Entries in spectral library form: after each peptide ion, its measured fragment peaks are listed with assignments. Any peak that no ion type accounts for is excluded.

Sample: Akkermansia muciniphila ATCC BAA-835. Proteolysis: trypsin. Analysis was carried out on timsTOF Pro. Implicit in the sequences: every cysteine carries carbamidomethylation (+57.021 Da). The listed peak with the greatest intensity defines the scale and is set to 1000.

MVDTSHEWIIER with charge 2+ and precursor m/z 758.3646
1515.721, 1000 (prec)
1285.615, 81 (y10)
845.450, 41 (y6)
1170.587, 38 (y9)
982.508, 35 (y7)
716.405, 30 (y5)
1384.681, 30 (y11)
530.328, 18 (y4)
671.275, 15 (b6)
346.139, 12 (b3)
800.323, 12 (b7)
Posterior probability: 0.99

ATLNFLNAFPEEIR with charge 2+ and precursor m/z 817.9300
643.340, 1000 (y5)
1634.847, 618 (prec)
790.404, 575 (y6)
975.487, 502 (y8)
546.281, 408 (y4)
861.442, 321 (y7)
1088.571, 227 (y9)
529.263, 221 (y4-NH3)
845.447, 210 (b8)
660.365, 191 (b6)
774.413, 139 (b7)
400.220, 136 (b4)
375.201, 96 (int. LNF)
808.925, 79 (prec-H2O++)
1443.710, 66 (b13-NH3)
632.372, 64 (a6)
675.339, 57 (y11++)
757.377, 55 (b7-NH3)
666.332, 55 (y11-H2O++)
642.358, 49 (b6-H2O)
992.520, 46 (b9)
625.331, 45 (y5-H2O)
1349.672, 37 (y11)
228.135, 29 (int. LN)
268.165, 27 (b3-H2O)
446.240, 26 (int. FLNA)
299.172, 25 (int. LNA)
Posterior probability: 0.99

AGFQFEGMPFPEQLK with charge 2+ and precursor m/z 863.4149
1725.826, 1000 (prec)
858.470, 709 (y7)
614.348, 598 (y5)
551.257, 256 (b5)
1046.531, 244 (y9)
680.300, 237 (b6)
404.193, 214 (b4)
868.360, 200 (b8)
1450.702, 164 (y12)
737.322, 143 (b7)
1597.770, 119 (y13)
1175.568, 101 (y10)
276.134, 94 (b3)
523.265, 93 (a5)
1432.684, 91 (y12-H2O)
850.342, 80 (b8-H2O)
761.415, 62 (y6)
1112.485, 53 (b10)
989.509, 53 (y8)
720.295, 52 (b7-NH3)
480.222, 48 (int. GFQF)
652.306, 44 (a6)
597.320, 44 (y5-NH3)
376.197, 41 (a4)
388.252, 36 (y3)
1323.646, 35 (y11 isotope)
840.454, 33 (y7-H2O)
333.154, 29 (int. GFQ)
663.275, 27 (b6-NH3)
965.409, 24 (b9)
1322.640, 24 (y11)
355.159, 21 (int. PEQ)
719.317, 21 (b7-H2O)
387.166, 20 (b4-NH3)
827.897, 20 (y14++)
386.180, 19 (b4-H2O)
260.197, 19 (y2)
662.287, 19 (b6-H2O)
468.247, 17 (int. PEQL)
Posterior probability: 0.99